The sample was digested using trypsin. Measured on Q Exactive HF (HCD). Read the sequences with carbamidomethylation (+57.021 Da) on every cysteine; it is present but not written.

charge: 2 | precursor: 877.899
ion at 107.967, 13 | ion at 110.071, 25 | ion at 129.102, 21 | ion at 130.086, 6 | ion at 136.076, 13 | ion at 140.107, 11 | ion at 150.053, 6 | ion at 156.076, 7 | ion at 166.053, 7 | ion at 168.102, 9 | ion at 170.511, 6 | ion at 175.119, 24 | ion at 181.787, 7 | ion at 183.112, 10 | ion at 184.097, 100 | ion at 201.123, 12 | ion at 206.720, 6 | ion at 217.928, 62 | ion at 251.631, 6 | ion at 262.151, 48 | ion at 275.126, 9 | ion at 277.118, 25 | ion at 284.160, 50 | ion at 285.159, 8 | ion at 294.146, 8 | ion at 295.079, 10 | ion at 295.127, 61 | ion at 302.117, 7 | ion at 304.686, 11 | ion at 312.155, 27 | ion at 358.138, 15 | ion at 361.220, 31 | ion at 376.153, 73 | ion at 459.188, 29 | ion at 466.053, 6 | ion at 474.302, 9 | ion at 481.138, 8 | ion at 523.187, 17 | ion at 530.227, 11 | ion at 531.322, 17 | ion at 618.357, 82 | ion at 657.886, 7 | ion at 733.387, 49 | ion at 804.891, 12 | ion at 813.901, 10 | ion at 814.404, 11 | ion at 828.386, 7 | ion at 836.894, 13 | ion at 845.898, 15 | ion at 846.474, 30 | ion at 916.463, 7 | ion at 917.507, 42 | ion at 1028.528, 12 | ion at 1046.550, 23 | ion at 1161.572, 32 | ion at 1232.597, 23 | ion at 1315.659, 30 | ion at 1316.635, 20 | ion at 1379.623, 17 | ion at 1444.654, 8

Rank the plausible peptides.
K[Succinyl]M[Oxidation]M[Oxidation]ADEALDSGLVSR
Conf.: very strong

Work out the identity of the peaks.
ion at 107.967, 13 [none] | ion at 110.071, 25 [none] | ion at 129.102, 21 [none] | ion at 130.086, 6 [none] | ion at 136.076, 13 [none] | ion at 140.107, 11 [none] | ion at 150.053, 6 [none] | ion at 156.076, 7 [none] | ion at 166.053, 7 [none] | ion at 168.102, 9 [none] | ion at 170.511, 6 [none] | ion at 175.119, 24 [y1] | ion at 181.787, 7 [none] | ion at 183.112, 10 [none] | ion at 184.097, 100 [none] | ion at 201.123, 12 [a1] | ion at 206.720, 6 [none] | ion at 217.928, 62 [none] | ion at 251.631, 6 [none] | ion at 262.151, 48 [y2] | ion at 275.126, 9 [none] | ion at 277.118, 25 [none] | ion at 284.160, 50 [none] | ion at 285.159, 8 [none] | ion at 294.146, 8 [none] | ion at 295.079, 10 [int(M[Oxidation]M[Oxidation])] | ion at 295.127, 61 [none] | ion at 302.117, 7 [none] | ion at 304.686, 11 [none] | ion at 312.155, 27 [b2-CH4SO] | ion at 358.138, 15 [b2-H2O] | ion at 361.220, 31 [y3] | ion at 376.153, 73 [b2] | ion at 459.188, 29 [b3-CH4SO] | ion at 466.053, 6 [none] | ion at 474.302, 9 [y4] | ion at 481.138, 8 [int(M[Oxidation]M[Oxidation]AD)] | ion at 523.187, 17 [b3] | ion at 530.227, 11 [b4-CH4SO] | ion at 531.322, 17 [y5] | ion at 618.357, 82 [y6] | ion at 657.886, 7 [none] | ion at 733.387, 49 [y7] | ion at 804.891, 12 [none] | ion at 813.901, 10 [none] | ion at 814.404, 11 [none] | ion at 828.386, 7 [none] | ion at 836.894, 13 [none] | ion at 845.898, 15 [parent-CH4SO++] | ion at 846.474, 30 [y8] | ion at 916.463, 7 [none] | ion at 917.507, 42 [y9] | ion at 1028.528, 12 [y10-H2O] | ion at 1046.550, 23 [y10] | ion at 1161.572, 32 [y11] | ion at 1232.597, 23 [y12] | ion at 1315.659, 30 [none] | ion at 1316.635, 20 [none] | ion at 1379.623, 17 [y13] | ion at 1444.654, 8 [none]